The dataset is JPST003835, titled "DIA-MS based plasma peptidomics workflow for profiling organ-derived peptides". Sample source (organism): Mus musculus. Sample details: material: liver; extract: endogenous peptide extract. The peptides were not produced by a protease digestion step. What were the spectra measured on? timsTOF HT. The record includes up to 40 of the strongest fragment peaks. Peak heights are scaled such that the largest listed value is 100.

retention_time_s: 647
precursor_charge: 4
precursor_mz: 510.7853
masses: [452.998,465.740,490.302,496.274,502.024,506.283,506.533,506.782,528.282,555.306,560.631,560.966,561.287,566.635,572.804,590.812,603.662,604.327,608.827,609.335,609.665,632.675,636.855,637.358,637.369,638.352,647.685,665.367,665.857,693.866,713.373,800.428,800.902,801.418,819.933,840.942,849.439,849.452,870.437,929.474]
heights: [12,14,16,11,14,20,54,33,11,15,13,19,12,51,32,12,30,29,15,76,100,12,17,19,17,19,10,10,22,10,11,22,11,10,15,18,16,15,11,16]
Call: TIKPDVNKSKEYFSKQK
Probability correct: 99%
Runners-up: none found
Precursor mass error: +3.4 ppm
Explained intensity: 61%
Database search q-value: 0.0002
Protein's organism: Mus musculus
Precursor neutral mass: 2039.112 Da
Fragment ions: 490.30 (y4) | 506.28 (precursor-H2O++++) | 506.53 (precursor-NH3++++) | 506.78 (precursor-NH3++++ isotope) | 555.31 (b5) | 566.64 (y14+++) | 572.80 (y9++) | 609.34 (y15+++) | 609.67 (y15+++ isotope) | 636.86 (y10++) | 637.36 (b6-NH3) | 637.37 (y5) | 693.87 (y11++) | 800.43 (y6) | 840.94 (y14-NH3++) | 849.45 (y14++) | 929.47 (y7)